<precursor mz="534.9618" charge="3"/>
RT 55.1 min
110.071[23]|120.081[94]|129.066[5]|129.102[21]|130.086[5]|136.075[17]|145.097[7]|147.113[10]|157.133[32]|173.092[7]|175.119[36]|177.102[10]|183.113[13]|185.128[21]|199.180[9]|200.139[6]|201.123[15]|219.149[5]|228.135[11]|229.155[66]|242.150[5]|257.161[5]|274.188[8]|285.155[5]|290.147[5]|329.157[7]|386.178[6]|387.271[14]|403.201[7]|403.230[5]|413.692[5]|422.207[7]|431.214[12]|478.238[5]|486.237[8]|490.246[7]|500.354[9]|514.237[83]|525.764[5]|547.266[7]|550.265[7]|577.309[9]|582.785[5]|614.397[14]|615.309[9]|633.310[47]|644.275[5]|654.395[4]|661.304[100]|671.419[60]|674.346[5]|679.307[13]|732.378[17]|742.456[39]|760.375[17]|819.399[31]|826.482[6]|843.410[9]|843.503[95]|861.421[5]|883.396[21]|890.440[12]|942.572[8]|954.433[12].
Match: RGDGQFVTAGNIIVR, 99%
Modifications: none; Elemental formula: C69H115N23O21; Precursor mass error: -0.1 ppm; Bonds covered: 12 of 14; Neutral mass: 1601.864 Da; Order not shown by the fragments: R1-D3
What each peak is: 120.081 -> Imm-F; 129.066 -> AG internal; 145.097 -> TA-CO internal; 173.092 -> TA internal; 175.119 -> y(1); 183.113 -> VT-H2O internal; 200.139 -> NI-CO internal; 201.123 -> VT internal; 228.135 -> NI internal; 257.161 -> y(2)-NH3; 274.188 -> y(2); 285.155 -> GNI internal; 329.157 -> b(3); 386.178 -> b(4); 387.271 -> y(3); 422.207 -> b(8)-H2O++; 431.214 -> b(8)++; 486.237 -> b(10)-H2O++; 500.354 -> y(4); 514.237 -> b(5); 614.397 -> y(5); 633.310 -> a(6); 644.275 -> b(6)-NH3; 654.395 -> y(6)-NH3; 661.304 -> b(6); 671.419 -> y(6); 732.378 -> a(7); 742.456 -> y(7); 760.375 -> b(7); 826.482 -> y(8)-NH3; 843.410 -> b(8)-H2O; 843.503 -> y(8); 861.421 -> b(8); 942.572 -> y(9)
Probable second peptide in the scan: LAGFEM[Oxidation]IDR/2 at m/z 534.26, with 185.128 -> b(2); 242.150 -> b(3); 290.147 -> y(2); 403.230 -> y(3); 550.265 -> y(4); 679.307 -> y(5); 883.396 -> y(7); 954.433 -> y(8)

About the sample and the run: The protein sample was treated with trypsin for digestion. Instrument: Orbitrap Exploris 480; fragmentation: HCD.